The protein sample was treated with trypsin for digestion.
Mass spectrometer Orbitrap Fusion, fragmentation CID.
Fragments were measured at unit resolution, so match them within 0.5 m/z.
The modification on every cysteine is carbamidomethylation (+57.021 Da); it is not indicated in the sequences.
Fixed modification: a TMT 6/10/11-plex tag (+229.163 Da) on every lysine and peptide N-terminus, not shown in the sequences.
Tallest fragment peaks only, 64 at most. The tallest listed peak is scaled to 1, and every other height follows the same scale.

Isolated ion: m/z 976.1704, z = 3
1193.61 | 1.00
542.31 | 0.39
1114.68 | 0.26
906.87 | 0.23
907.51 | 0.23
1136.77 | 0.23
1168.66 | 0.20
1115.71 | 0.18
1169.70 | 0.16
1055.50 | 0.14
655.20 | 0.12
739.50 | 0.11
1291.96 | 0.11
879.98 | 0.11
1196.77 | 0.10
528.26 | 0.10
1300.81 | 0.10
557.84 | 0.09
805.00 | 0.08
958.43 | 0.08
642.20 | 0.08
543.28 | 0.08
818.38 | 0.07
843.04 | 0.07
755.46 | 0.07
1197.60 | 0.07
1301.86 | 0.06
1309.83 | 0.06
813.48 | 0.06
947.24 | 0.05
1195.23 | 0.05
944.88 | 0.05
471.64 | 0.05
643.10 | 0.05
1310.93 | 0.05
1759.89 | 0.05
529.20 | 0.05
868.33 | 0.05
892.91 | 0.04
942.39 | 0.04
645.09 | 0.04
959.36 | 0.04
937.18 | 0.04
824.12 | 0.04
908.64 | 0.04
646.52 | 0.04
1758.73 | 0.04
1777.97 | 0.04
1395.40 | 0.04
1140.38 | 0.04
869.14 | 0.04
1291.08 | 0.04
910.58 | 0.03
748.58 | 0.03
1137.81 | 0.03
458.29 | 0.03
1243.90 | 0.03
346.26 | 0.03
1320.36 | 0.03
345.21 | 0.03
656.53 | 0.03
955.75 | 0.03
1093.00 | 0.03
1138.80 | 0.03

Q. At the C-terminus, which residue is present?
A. Arginine, i.e. R.

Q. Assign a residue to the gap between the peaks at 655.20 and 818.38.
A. The two peaks differ by 163.18; this matches tyrosine (Y), residue mass 163.06.

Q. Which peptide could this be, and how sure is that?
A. HFDIAEILPETMGEPAQYLPVGNR (99%)

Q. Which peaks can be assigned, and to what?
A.
346.26	y3
528.26	b7^2
542.31	y5
543.28	y5 iso1
557.84	y10^2
655.20	y6
739.50	b11-H2O^2
748.58	b11^2
805.00	b12-H2O^2
813.48	b5
818.38	y7
879.98	y16^2
906.87	b14^2
942.39	b6
955.75	b15^2
1055.50	b7
1093.00	y20^2
1114.68	y10
1115.71	y10 iso1
1136.77	b18^2
1168.66	b8
1169.70	b8 iso1
1291.08	b21^2
1300.81	y12
1301.86	y12 iso1
1758.73	y16
1759.89	y16 iso1